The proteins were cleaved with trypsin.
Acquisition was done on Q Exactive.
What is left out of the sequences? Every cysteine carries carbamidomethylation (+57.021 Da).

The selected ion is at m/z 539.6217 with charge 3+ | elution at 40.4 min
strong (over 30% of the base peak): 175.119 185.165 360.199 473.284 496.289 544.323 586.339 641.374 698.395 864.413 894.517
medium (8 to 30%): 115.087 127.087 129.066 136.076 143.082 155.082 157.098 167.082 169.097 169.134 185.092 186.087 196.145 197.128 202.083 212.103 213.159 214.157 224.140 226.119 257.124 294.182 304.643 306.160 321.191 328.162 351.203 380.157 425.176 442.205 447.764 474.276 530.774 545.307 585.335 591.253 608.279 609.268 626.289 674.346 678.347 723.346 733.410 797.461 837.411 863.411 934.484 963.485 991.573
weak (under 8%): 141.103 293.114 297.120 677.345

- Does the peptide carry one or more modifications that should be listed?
  None to report.

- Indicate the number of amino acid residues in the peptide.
  Residue count: 17.

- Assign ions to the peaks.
  175.119 -> y1 +R, 360.199 -> y3 +GQ, 473.284 -> y4 +L, 544.323 -> y5 +A, 641.374 -> y6 +P, 321.191 -> y6^2, 698.395 -> y7 +G, 797.461 -> y8 +V, 894.517 -> y9 +P, 447.764 -> y9^2, 991.573 -> y10 +P, 496.289 -> y10^2, 129.066 -> b2 +AG, 257.124 -> b3 +Q, 328.162 -> b4 +A, 442.205 -> b5 +N, 626.289 -> b7 +PS, 723.346 -> b8 +P, 425.176 -> b5-NH3, 608.279 -> b7-H2O, 609.268 -> b7-NH3, 127.087 -> int. GP-CO, 141.103 -> int. PA-CO, 155.082 -> int. GP, 157.098 -> int. VG, 167.082 -> int. PS-H2O, 169.097 -> int. PA, 169.134 -> int. PV-CO, 185.092 -> int. PS, 186.087 -> int. GQ, 197.128 -> int. PV, 212.103 -> int. NP, 226.119 -> int. GPA, 294.182 -> int. PPV, 351.203 -> int. PPVG

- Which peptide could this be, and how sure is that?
  AGQANPSPPVGPALGQR
Confidence: 99%